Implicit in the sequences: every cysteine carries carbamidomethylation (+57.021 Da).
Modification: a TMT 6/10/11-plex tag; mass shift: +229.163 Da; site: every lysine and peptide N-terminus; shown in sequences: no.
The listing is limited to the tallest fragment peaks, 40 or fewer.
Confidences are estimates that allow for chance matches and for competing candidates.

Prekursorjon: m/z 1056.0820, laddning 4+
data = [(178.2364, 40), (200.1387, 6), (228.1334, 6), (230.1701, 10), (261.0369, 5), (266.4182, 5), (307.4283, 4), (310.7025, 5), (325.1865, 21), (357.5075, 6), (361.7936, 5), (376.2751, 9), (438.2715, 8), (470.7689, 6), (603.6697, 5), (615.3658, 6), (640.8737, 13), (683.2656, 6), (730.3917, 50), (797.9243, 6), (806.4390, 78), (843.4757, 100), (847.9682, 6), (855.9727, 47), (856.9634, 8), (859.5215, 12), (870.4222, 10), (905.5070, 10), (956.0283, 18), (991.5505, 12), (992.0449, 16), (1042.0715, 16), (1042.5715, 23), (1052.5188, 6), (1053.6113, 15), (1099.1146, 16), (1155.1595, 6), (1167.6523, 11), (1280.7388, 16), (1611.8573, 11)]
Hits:
  VGSAADIPINISETDLSLLTATVVPPSGREEPCLLK, 90%
PTMs: only the fixed ones
Formula: C180[13C]8H316N44[15N]2O60S
Theoretical neutral mass: 4220.3020 Da
Matched intensity: 78%
Cleavages seen: 15 of 35
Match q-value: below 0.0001
From protein: Calponin-homology (CH) domain-containing protein (FLNA, A0ABI7VSR4)
Protein positions: 1965-2000
Species: Felis catus
Measured neutral mass: 4220.299 Da
Stretches of unproven order: V1-A5, P8-I9, S12-S17, P25-E31, P32-L35
Matched peaks: 200.1387 internal-IN-CO, 228.1334 internal-IN, 230.1701 cleaved tag, 325.1865 internal-PIN, 376.2751 y1+, 438.2715 internal-IPIN, 615.3658 b5+, 730.3917 b6+, 797.9243 y12-NH3++, 806.4390 y12++, 843.4757 b7+, 855.9727 y13++, 859.5215 y5+, 905.5070 y14++, 956.0283 y15++, 991.5505 y16++, 992.0449 y16++ isotope, 1042.0715 y17++, 1042.5715 y17++ isotope, 1053.6113 b9+, 1155.1595 y19++, 1167.6523 b10+, 1280.7388 b11+, 1611.8573 y12+

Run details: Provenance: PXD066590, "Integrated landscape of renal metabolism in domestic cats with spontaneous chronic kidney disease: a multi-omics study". The sample analysed here came from Felis catus. The sample: material: kidney cortex. Proteins were digested with trypsin. Data acquired on Orbitrap Fusion Lumos.